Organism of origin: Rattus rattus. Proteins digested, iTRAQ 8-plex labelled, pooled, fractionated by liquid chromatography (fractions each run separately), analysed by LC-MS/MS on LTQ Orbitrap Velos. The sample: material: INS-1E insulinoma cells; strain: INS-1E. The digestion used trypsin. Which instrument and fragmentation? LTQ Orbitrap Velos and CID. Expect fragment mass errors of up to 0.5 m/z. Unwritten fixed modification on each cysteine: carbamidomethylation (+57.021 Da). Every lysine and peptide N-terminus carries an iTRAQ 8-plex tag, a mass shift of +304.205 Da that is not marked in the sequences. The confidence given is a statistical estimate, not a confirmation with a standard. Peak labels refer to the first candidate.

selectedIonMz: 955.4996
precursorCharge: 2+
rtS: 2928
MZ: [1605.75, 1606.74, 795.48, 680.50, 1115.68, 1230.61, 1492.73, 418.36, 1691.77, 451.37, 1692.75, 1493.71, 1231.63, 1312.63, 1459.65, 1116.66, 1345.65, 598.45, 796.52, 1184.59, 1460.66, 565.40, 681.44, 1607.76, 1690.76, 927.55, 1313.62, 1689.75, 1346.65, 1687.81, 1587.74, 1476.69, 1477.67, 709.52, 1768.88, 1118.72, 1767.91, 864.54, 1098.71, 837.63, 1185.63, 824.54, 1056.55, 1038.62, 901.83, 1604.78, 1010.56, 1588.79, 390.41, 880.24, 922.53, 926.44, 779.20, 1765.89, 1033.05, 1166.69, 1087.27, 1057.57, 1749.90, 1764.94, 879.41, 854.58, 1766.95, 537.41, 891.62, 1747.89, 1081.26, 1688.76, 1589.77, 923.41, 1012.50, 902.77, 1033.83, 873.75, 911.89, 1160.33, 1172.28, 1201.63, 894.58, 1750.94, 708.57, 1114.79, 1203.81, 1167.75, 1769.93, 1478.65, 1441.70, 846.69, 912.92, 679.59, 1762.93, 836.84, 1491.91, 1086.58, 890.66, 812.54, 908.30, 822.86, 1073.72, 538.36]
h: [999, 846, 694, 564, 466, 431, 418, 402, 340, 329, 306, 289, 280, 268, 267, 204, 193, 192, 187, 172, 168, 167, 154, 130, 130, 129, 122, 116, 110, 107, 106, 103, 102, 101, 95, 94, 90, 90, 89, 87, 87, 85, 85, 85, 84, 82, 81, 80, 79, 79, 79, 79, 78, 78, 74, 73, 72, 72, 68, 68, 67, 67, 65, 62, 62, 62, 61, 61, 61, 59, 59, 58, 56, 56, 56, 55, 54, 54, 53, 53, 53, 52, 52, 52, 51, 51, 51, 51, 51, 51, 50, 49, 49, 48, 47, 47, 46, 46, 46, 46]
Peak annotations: 390.41 -> a1 | 418.36 -> b1 | 451.37 -> y1 | 537.41 -> a2 | 565.40 -> b2 | 598.45 -> y2 | 680.50 -> b3 | 681.44 -> b3 isotope | 709.52 -> y3-NH3 | 795.48 -> b4 | 796.52 -> b4 isotope | 854.58 -> y4 | 1038.62 -> b6-H2O | 1056.55 -> b6 | 1057.57 -> b6 isotope | 1115.68 -> y6 | 1116.66 -> y6 isotope | 1166.69 -> b7-H2O | 1167.75 -> b7-H2O isotope | 1184.59 -> b7 | 1185.63 -> b7 isotope | 1230.61 -> y7 | 1231.63 -> y7 isotope | 1312.63 -> b8 | 1313.62 -> b8 isotope | 1345.65 -> y8 | 1346.65 -> y8 isotope | 1441.70 -> b9-H2O | 1459.65 -> b9 | 1460.66 -> b9 isotope | 1492.73 -> y9 | 1493.71 -> y9 isotope
Candidate: LFDDCTQQFK
Estimated confidence: almost certain, 99%
Modified residues: only the fixed ones; Theoretical neutral mass: 1908.9865 Da; Precursor mass error: -1.0 ppm; Cleavages seen: 8 of 9; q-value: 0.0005; Precursor neutral mass: 1908.985 Da